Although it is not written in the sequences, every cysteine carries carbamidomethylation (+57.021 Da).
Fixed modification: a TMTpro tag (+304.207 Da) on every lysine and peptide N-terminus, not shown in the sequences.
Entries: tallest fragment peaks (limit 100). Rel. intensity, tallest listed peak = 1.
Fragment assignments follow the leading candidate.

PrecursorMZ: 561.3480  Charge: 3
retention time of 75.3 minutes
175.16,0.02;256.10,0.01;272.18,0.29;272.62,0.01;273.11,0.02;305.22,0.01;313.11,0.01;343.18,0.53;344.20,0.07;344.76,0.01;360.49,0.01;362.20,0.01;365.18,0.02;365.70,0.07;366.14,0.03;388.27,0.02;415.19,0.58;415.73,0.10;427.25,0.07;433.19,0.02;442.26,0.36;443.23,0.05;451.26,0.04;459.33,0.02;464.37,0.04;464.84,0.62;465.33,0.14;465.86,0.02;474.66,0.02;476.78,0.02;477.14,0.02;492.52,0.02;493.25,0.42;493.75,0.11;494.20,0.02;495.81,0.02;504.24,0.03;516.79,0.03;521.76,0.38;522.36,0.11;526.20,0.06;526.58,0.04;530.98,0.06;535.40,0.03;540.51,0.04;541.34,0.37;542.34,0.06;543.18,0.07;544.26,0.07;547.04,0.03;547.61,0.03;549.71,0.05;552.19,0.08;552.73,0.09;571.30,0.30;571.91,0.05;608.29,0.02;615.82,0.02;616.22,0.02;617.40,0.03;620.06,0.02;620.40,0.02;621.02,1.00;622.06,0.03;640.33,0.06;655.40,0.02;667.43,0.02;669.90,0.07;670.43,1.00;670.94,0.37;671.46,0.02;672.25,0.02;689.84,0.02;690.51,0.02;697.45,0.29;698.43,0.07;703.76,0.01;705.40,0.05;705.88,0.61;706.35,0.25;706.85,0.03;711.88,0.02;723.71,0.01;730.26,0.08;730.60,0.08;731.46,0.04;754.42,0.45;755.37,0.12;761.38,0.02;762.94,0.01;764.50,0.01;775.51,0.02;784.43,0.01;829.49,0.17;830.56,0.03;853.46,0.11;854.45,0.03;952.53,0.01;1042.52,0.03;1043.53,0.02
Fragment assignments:
- y2, 272.18
- y3, 343.18
- y4, 442.26
- y5, 541.34
- y6, 640.33
- y7, 697.45
- y9, 853.46
- y9^2, 427.25
- y10, 952.53
- y10^2, 476.78
- b2, 459.33
- b4, 617.40
- b6, 829.49
- b6^2, 415.19
- b7^2, 464.84
- b8^2, 493.25
- b9, 1042.52
- b9^2, 521.76
- b10^2, 571.30
- b11^2, 621.02
- b12^2, 670.43
- b13^2, 705.88
- y8 or b14^2, 754.42
- y4 iso1, 443.23
- y7 iso1, 698.43
- b6 iso1, 830.56
- y9 iso1, 854.45
- b9 iso1, 1043.53
Best match: PGTGIVVGGVVVAPR (0.99)
Mods: only the fixed ones | Molecular formula: C70[13C]7H133N19[15N]2O20 | Monoisotopic mass: 1681.0211 Da | Share of listed intensity explained: 71% | Bonds covered: 11 of 14 | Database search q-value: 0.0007 | Measured neutral mass: 1681.022 Da | Residues whose order the peaks leave open: P1-G2, T3-G4, P14-R15

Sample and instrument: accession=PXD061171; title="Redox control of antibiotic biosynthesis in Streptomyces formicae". Sample organism: Streptomyces formicae. Sample details: material: whole-cell biomass; medium: SFM agar; time: 5 days growth. Digested with trypsin. Acquisition: CID on Orbitrap Eclipse. Fragments were measured at unit resolution, so match them within 0.5 m/z.